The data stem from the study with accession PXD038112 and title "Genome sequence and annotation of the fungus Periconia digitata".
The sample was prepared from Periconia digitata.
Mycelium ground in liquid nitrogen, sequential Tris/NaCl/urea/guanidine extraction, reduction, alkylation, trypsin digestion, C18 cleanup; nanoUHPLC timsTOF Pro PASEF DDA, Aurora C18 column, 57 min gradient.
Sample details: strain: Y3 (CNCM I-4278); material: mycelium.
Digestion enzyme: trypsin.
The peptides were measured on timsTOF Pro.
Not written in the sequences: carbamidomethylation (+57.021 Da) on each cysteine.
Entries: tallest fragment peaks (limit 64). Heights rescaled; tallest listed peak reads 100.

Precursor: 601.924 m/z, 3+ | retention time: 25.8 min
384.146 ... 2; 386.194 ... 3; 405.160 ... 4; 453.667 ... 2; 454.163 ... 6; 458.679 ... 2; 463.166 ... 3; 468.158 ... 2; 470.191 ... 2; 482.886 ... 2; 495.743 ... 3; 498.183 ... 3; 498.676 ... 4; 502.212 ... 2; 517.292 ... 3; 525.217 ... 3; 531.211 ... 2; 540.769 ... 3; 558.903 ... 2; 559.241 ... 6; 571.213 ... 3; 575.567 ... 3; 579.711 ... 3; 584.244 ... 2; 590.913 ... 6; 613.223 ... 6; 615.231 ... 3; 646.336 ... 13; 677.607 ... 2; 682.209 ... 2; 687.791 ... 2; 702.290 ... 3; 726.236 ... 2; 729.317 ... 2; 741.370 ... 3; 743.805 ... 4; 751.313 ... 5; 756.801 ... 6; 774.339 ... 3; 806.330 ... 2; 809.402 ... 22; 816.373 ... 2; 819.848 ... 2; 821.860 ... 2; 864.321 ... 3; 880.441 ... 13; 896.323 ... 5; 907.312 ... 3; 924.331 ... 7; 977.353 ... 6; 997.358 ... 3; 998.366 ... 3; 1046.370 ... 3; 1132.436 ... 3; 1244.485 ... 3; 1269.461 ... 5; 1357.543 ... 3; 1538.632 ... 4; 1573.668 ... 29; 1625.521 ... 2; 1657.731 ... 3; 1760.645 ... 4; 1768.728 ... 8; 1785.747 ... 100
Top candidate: unknown
Neutral mass: 1802.750 Da